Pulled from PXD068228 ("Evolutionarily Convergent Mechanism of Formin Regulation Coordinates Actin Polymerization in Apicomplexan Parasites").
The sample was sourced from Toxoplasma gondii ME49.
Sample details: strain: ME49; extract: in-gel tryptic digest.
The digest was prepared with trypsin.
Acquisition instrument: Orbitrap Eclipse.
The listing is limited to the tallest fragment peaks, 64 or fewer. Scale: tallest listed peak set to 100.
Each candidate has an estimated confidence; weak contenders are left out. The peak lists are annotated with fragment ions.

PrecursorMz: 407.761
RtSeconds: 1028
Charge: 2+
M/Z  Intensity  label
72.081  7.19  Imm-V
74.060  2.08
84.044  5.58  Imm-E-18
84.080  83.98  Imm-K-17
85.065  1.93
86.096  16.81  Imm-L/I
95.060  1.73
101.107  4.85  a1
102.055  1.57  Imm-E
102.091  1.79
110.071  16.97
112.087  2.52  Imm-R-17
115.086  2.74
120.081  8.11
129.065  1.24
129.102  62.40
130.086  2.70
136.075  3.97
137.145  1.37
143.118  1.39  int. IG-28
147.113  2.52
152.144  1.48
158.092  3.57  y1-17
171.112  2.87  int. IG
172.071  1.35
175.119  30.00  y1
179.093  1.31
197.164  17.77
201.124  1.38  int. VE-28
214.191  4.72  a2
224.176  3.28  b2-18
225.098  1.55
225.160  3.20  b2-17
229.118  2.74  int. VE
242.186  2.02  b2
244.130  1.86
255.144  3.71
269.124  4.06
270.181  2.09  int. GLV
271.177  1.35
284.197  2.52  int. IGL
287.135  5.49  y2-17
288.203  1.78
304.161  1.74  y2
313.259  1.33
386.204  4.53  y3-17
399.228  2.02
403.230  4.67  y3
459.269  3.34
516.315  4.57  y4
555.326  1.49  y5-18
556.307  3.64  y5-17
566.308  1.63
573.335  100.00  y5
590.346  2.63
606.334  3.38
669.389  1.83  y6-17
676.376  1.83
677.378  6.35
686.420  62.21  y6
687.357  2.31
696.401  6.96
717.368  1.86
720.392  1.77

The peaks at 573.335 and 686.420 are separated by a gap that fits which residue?
The separation is 113.085, consistent with leucine or isoleucine (L/I) at residue mass 113.084.

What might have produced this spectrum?
KIGLVER (prob. 0.99)

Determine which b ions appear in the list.
b2.

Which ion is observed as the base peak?
At m/z 573.335 the ion is y5, which denotes the last 5 residues (GLVER), charge 1+.

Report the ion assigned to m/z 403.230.
The signal at m/z 403.230 is annotated y3: the last 3 residues (VER), charge 1+.